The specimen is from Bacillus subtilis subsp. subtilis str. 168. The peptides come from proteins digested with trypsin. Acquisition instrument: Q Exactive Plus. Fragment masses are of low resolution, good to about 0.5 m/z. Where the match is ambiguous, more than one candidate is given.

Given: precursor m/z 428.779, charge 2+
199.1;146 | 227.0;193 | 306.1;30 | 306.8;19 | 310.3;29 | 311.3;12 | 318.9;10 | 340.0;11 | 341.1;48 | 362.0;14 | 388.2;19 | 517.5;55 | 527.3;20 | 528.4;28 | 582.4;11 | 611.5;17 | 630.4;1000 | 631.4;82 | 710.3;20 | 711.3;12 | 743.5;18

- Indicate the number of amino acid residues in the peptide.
  7 residues.

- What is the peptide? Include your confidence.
  1. LIIEIQK (secure, 99%)

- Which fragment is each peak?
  [(630.4, "y5"), (227.0, "b2"), (199.1, "a2"), (631.4, "y5 13C"), (517.5, "y4")]

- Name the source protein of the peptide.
  Methyl-accepting chemotaxis protein TlpC (tlpC, P39209), residues 441 to 447.

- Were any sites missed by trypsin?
  None present.

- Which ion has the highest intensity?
  The peak at m/z 630.4 is y5: the last 5 residues (IEIQK), charge 1+.